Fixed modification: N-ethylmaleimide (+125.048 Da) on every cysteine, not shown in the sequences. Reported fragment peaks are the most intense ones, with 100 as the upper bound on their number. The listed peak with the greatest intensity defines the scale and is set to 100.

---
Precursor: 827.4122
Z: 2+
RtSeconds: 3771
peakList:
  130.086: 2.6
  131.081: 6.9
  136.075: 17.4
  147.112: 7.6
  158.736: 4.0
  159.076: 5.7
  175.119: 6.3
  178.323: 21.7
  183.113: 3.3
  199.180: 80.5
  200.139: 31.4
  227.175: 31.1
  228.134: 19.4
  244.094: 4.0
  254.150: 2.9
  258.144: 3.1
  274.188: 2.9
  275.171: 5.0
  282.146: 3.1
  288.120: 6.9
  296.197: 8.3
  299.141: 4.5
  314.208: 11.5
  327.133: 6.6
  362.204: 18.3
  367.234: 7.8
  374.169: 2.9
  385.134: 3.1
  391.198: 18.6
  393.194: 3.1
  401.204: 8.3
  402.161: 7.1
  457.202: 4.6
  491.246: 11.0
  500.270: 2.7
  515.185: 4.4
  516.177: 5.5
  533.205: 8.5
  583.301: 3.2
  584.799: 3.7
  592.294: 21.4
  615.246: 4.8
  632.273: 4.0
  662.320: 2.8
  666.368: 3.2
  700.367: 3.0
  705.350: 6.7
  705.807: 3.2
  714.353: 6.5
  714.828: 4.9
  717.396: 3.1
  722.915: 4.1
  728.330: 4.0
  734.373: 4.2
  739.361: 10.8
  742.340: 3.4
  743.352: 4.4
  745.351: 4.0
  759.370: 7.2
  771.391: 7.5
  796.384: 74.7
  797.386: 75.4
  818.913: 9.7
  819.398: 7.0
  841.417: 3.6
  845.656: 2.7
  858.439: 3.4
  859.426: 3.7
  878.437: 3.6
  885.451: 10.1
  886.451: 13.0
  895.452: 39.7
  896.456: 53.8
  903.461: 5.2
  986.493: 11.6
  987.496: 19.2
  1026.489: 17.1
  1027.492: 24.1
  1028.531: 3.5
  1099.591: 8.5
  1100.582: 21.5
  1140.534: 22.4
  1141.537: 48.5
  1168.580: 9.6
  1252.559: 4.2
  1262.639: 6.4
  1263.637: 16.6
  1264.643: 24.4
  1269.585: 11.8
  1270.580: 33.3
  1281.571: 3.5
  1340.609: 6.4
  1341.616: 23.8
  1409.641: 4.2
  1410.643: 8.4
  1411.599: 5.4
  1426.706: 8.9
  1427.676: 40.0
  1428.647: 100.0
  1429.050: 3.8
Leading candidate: LISAENMVGFTESQK 99%
Modified residues: none | Monoisotopic mass: 1652.8080 Da | Mass error: +1.1 ppm | Intensity explained: 39% | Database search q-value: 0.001 | Observed mass: 1652.810 Da | Stretches of unproven order: none
Labelled peaks: y1-NH3 = 130.086; y1 = 147.112; a2 = 199.180; b2 = 227.175; y2-NH3 = 258.144; y2 = 275.171; SAE internal = 288.120; b3-H2O = 296.197; b3 = 314.208; y3 = 362.204; b4-H2O = 367.234; ISAE internal = 401.204; SAEN internal = 402.161; y4 = 491.246; y5 = 592.294; y13-NH3^2 = 705.807; y6 = 739.361; b7-NH3 = 742.340; b7 = 759.370; y7 = 796.384; y7 iso1 = 797.386; b8-NH3 = 841.417; b8 = 858.439; y8 = 895.452; y9 = 1026.489; y10 = 1140.534; y11-NH3 = 1252.559; y11 = 1269.585; y12 = 1340.609; y13-H2O = 1409.641

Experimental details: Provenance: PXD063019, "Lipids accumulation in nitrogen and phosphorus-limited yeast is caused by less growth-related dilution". The study's record names Yarrowia lipolytica and Rhodotorula toruloides. Recorded for this sample: strain: IFO0880; material: cells; method: label-free data-dependent acquisition, Orbitrap Fusion Lumos. Enzyme: trypsin. Fragmentation technique: HCD.